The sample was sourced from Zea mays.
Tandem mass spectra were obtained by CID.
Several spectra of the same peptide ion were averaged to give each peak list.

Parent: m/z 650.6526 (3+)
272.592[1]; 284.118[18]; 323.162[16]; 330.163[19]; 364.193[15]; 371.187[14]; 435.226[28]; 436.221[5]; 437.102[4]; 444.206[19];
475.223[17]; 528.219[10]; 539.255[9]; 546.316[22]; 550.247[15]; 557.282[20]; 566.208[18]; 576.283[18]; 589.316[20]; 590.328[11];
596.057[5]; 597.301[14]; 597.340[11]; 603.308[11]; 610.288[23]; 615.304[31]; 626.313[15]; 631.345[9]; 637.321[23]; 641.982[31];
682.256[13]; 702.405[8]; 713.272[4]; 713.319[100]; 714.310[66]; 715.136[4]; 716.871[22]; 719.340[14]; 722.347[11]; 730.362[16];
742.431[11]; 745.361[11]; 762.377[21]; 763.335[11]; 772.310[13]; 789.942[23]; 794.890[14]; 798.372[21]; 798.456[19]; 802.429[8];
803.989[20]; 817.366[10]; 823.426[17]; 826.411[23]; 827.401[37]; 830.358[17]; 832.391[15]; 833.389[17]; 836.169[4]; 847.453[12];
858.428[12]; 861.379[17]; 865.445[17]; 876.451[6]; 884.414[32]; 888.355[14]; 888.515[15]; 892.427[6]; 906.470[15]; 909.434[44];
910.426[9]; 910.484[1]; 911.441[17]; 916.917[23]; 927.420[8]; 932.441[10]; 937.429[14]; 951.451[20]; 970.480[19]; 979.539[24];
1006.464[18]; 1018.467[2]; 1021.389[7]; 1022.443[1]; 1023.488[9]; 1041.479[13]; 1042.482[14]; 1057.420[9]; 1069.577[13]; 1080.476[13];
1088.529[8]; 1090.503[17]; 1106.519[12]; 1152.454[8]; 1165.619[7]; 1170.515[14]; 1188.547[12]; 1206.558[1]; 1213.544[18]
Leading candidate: TPATPFFFNTLYDPYR - almost certain, 99%
PTMs: none; Formula: C95H128N20O25; Calculated monoisotopic mass: 1948.9359 Da
Annotation: 371.187 (b4), 435.226 (y3), 436.221 (y3 13C), 539.255 (internal PFFF), 550.247 (y4), 597.301 (b6-H2O), 615.304 (b6), 713.319 (y5), 714.310 (y5 13C), 762.377 (b7), 826.411 (y6), 832.391 (y13-NH3++), 876.451 (y14++), 909.434 (b8), 910.426 (y7-NH3), 927.420 (y7), 1006.464 (b9-NH3), 1023.488 (b9), 1041.479 (y8), 1042.482 (y8 13C), 1106.519 (b10-H2O), 1170.515 (y9-H2O), 1188.547 (y9)